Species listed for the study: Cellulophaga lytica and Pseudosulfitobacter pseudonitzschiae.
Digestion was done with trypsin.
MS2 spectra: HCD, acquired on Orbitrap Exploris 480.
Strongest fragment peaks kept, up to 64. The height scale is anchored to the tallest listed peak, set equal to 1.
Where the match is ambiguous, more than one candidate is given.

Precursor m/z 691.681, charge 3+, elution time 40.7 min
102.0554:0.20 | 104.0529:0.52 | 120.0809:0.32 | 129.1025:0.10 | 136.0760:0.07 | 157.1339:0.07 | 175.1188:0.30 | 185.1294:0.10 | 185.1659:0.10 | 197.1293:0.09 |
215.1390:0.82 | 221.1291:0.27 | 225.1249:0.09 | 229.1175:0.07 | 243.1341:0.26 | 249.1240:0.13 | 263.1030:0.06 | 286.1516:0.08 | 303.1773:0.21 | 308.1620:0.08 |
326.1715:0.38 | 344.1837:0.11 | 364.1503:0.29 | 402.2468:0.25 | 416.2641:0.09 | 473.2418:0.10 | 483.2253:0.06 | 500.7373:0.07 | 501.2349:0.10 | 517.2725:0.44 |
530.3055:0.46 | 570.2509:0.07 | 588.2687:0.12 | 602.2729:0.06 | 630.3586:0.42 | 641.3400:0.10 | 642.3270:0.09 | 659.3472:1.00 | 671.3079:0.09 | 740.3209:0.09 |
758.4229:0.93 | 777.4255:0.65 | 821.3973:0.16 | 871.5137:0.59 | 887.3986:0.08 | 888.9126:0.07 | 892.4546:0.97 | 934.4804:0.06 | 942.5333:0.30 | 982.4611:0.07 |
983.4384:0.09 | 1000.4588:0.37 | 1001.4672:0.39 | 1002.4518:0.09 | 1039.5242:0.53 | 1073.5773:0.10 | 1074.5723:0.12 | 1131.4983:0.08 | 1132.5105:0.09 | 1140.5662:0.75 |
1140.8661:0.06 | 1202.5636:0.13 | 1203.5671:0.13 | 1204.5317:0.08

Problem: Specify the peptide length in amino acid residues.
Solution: Length: 18 residues.

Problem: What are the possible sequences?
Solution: IANDQESLEMALVENIQR
Assignment confidence: 99%

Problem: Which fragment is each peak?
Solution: y5+ at 659.3472; y6+ at 758.4229; M immonium at 104.0529; y4+ at 530.3055; b9+ iso1 at 1001.4672; b9+ at 1000.4588; y8+ at 942.5333; y1+ at 175.1188; y2+ at 303.1773; E immonium at 102.0554; y9+ iso1 at 1074.5723; y9+ at 1073.5773; y5-H2O+ at 641.3400; b2+ at 185.1294; b10+ iso1 at 1132.5105; y5-NH3+ at 642.3270; b9-NH3+ at 983.4384; y3+ at 416.2641; b7-H2O+ at 740.3209; b6+ at 671.3079; y2-NH3+ at 286.1516; b10+ at 1131.4983; a2+ at 157.1339

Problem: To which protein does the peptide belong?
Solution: ParB-like partition protein (Celly_0248, F0RH45, Cellulophaga lytica), residues 116 to 133.

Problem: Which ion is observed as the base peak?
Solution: You are looking at y5+ at m/z 659.3472, which corresponds to the last 5 residues (ENIQR), charge 1+.

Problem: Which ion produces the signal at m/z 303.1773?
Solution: At m/z 303.1773: y2+, corresponding to the last 2 residues (QR), charge 1+.

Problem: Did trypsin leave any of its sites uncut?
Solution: No missed sites.